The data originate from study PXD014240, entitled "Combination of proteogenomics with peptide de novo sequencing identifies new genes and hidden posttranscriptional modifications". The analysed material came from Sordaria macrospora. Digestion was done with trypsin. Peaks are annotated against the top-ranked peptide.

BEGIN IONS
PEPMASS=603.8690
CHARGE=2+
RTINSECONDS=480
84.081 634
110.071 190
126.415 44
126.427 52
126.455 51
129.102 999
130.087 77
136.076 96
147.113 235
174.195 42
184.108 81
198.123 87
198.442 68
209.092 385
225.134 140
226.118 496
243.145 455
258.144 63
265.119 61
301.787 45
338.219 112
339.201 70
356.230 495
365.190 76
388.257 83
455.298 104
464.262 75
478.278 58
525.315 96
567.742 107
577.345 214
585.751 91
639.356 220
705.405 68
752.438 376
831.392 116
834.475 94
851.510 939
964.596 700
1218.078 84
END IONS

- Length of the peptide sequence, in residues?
  Residues: 10.

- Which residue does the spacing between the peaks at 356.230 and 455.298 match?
  Observed difference: 99.068. Matching residue: valine (V). Residue mass: 99.068.

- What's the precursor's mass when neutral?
  Neutral mass = 2 × (m/z − 1.00728) = 1205.723 Da.

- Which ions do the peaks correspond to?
  147.11 y1, 388.26 y3, 525.32 y4, 639.36 y5, 752.44 y6, 851.51 y7, 964.60 y8, 243.15 b2, 356.23 b3, 455.30 b4, 129.10 y1-H2O, 130.09 y1-NH3, 258.14 y2-NH3, 834.48 y7-NH3, 225.13 b2-H2O, 226.12 b2-NH3, 338.22 b3-H2O, 339.20 b3-NH3, 365.19 int(INH), 464.26 int(VINH), 478.28 int(INHL), 84.08 imm K-NH3, 110.07 imm H

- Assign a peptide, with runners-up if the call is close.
  NKIVINHLQK, 99%

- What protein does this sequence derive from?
  T-complex protein 1 subunit theta (SMACR_01988, A0A8S8ZQT0), residues 52 to 61.

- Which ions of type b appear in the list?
  b2, b3 and b4.

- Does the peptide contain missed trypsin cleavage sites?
  1 missed, following K2.